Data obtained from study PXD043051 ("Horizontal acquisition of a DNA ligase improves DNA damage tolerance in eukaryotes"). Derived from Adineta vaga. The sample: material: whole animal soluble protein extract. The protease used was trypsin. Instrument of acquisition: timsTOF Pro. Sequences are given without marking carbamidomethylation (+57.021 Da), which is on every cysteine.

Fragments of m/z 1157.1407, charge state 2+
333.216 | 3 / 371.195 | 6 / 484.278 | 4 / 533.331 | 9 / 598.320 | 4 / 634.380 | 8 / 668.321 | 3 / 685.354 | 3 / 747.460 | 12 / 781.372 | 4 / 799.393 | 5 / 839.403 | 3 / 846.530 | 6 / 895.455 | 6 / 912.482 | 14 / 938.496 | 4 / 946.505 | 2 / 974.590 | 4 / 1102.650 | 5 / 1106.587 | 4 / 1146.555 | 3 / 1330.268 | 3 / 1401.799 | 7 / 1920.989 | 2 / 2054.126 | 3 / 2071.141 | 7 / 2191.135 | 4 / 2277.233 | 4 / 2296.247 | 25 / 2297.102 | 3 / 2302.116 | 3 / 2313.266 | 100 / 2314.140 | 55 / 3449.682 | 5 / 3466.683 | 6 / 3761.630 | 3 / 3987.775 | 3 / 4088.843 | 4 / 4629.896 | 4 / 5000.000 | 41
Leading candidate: IEQLNSNIGELQQVLTSLSVK
Assignment confidence: 99%
Mods: none; Calculated monoisotopic mass: 2312.2587 Da; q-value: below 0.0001; Precursor neutral mass: 2312.267 Da
Peak annotations:
333.22,y(3)
371.20,b(3)
484.28,b(4)
533.33,y(5)
598.32,b(5)
634.38,y(6)
668.32,b(6)-NH3
685.35,b(6)
747.46,y(7)
799.39,b(7)
846.53,y(8)
895.46,b(8)-NH3
912.48,b(8)
974.59,y(9)
1102.65,y(10)
1401.80,y(13)
2054.13,y(19)-NH3
2071.14,y(19)
2313.27,precursor